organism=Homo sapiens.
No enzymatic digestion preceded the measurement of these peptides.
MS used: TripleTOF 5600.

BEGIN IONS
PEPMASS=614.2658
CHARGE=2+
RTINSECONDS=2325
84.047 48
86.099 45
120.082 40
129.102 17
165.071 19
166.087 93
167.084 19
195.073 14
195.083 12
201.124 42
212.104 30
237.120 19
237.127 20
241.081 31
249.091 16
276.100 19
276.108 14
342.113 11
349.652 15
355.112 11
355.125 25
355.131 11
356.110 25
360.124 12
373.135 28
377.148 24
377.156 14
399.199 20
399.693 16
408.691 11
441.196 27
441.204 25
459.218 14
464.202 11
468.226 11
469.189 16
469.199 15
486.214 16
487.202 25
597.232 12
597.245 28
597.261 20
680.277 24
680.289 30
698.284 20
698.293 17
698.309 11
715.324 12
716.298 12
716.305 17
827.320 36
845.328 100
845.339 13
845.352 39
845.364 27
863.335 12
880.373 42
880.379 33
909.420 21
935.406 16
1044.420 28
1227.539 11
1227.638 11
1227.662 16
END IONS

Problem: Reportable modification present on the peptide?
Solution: Yes. To be listed: oxidation on M7.

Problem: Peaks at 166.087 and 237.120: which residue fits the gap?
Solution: The spacing comes out at 71.033. That corresponds to alanine (A), residue mass 71.037.

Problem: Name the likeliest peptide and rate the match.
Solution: QEDLETM[Oxidation]QAF [firm]

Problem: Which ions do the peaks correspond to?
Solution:
  166.087 y1
  237.120 y2
  373.135 b3
  486.214 b4
  716.305 b6
  863.335 b7
  241.081 b2-NH3
  355.125 b3-H2O
  356.110 b3-NH3
  469.189 b4-NH3
  597.245 b5-H2O
  698.293 b6-H2O
  845.339 b7-H2O
  1044.420 b9-H2O
  377.148 internal-TM[Oxidation]Q
  487.202 internal-EDLE
  86.099 imm L/I
  120.082 imm F